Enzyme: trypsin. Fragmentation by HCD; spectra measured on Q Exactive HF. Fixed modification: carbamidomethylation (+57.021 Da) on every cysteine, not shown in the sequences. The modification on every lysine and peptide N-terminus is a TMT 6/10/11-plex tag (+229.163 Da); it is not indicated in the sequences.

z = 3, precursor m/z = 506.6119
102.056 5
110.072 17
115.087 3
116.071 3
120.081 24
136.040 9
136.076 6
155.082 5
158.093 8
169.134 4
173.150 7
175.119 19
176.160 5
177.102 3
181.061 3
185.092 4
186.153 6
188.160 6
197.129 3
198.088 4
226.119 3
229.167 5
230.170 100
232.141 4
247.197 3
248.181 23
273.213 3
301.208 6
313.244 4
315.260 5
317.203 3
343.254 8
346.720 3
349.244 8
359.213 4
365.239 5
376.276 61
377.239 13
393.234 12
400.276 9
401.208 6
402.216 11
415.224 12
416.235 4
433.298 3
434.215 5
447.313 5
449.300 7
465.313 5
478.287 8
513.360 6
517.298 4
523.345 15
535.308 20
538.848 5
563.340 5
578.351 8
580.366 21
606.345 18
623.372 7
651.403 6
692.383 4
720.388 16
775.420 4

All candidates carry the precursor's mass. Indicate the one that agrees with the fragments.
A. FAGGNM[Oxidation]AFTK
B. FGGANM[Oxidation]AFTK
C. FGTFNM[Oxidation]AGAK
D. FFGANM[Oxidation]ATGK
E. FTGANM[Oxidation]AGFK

Option E, FTGANM[Oxidation]AGFK.

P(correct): 99%
Fragment assignments:
ion	m/z
immonium F	120.081
whole tag	230.170
a1	349.244
y1	376.276
b1	377.239
b2	478.287
b3-H2O	517.298
y2	523.345
b3	535.308
y3-NH3	563.340
a4	578.351
y3	580.366
b4	606.345
y4	651.403
b5	720.388